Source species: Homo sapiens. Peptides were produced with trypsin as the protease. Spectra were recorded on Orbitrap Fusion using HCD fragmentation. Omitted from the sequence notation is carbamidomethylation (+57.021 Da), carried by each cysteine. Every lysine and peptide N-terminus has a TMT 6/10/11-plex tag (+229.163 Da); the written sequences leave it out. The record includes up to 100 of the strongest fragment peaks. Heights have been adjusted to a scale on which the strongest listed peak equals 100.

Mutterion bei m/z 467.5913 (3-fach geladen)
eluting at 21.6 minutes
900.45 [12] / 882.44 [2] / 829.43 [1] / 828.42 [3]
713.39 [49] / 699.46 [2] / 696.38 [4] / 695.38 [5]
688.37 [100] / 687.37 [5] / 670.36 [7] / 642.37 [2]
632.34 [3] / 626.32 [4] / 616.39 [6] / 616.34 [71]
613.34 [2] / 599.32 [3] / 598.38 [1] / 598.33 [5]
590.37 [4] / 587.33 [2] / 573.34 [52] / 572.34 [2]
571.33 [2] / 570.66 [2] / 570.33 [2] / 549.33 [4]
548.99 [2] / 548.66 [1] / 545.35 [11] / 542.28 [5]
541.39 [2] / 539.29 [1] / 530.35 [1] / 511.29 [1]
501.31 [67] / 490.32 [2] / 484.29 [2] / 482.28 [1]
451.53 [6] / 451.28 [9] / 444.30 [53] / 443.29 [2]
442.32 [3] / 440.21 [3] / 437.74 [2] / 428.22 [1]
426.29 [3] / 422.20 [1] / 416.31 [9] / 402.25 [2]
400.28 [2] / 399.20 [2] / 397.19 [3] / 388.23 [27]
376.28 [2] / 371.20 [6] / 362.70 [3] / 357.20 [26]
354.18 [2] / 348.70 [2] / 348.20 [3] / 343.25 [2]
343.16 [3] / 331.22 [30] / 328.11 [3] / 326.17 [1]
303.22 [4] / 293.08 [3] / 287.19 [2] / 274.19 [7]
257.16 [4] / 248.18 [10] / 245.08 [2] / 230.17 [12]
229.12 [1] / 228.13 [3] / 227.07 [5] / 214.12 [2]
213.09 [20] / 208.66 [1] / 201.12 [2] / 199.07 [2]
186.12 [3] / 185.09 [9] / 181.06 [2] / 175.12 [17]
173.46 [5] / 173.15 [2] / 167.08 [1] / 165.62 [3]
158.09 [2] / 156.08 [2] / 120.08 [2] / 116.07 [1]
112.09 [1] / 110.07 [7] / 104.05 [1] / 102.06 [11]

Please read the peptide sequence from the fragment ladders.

A precursor at m/z 467.5913 with charge 3+ means a neutral mass of 1399.752 Da.

y ladder, read from the C-terminal end, beginning with water plus a proton (19.018):
y1 175.12: +156.10 = R
y2 274.19: +99.07 = V
y3 388.23: +114.04 = N
y4 501.31: +113.08 = L/I
y5 616.34: +115.03 = D
y6 713.39: +97.05 = P
y7 828.42: +115.03 = D
Delta (MH+ - last y): 572.34 = an open gap

b series, N-terminal end first, starting from the mass of a proton (1.007):
b1 331.22: +330.21 = T with the terminal +229.16
b2 444.30: +113.08 = L/I
b3 573.34: +129.04 = E
b4 688.37: +115.03 = D
b6 900.45: +212.08 = a gap that may be D + P (this step gives no order)

Match = TLEDPDLNVR, mass (calc.) = 1399.751 Da. These steps cannot tell L from I.

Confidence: 0.99
Identified fragments: 102.06 (imm. E), 112.09 (imm. R-NH3), 158.09 (y1-NH3), 175.12 (y1), 185.09 (internal DP-CO), 186.12 (internal NV-CO), 201.12 (internal DL-CO), 213.09 (internal DP), 214.12 (internal NV), 227.07 (internal ED-H2O), 228.13 (internal LN), 229.12 (internal DL), 230.17 (cleaved tag), 245.08 (internal ED), 257.16 (y2-NH3), 274.19 (y2), 303.22 (a1), 326.17 (internal PDL), 328.11 (internal DPD), 331.22 (b1), 343.16 (internal DLN), 348.20 (y6-H2O++), 357.20 (y6++), 371.20 (y3-NH3), 388.23 (y3), 416.31 (a2), 426.29 (b2-H2O), 440.21 (internal PDLN), 444.30 (b2), 484.29 (y4-NH3), 501.31 (y4), 539.29 (internal PDLNV), 545.35 (a3), 573.34 (b3), 598.33 (y5-H2O), 599.32 (y5-NH3), 616.34 (y5), 670.36 (b4-H2O), 688.37 (b4), 695.38 (y6-H2O), 713.39 (y6), 828.42 (y7), 882.44 (b6-H2O), 900.45 (b6)